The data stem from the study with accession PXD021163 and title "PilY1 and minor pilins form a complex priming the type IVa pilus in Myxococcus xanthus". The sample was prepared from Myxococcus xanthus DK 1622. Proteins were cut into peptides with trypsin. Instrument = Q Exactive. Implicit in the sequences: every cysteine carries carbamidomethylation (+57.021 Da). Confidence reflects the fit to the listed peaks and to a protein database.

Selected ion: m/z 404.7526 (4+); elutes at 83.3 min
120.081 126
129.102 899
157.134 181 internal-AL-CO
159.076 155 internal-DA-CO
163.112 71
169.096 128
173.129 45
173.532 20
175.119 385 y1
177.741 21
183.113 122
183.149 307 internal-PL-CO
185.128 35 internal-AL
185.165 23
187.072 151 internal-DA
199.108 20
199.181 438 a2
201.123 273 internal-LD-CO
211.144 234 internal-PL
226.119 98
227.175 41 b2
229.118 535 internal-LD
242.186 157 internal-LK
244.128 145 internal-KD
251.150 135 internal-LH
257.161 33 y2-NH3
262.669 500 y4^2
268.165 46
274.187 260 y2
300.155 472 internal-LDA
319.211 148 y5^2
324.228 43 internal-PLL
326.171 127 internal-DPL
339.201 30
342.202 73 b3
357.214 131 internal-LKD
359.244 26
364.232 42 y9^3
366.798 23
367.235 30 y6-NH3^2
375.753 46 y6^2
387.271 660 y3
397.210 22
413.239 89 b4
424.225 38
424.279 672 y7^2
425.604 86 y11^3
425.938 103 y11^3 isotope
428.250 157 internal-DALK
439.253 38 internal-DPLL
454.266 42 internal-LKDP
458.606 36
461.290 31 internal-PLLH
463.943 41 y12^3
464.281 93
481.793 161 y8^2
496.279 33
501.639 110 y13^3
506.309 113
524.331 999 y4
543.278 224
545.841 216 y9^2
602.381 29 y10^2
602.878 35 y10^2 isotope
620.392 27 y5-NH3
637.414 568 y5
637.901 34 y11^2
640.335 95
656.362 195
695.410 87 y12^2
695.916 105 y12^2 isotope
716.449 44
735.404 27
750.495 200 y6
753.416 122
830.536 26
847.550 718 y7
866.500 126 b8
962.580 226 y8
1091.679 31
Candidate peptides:
1. ILDALKDPLLHLVR, secure
Chemical formula: C75H130N20O19; Theoretical neutral mass: 1614.9821 Da; Mass error: -0.5 ppm; Matched intensity: 79%; Bond coverage: 13 of 13; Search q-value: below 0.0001; Measured neutral mass: 1614.981 Da; Stretches of unproven order: none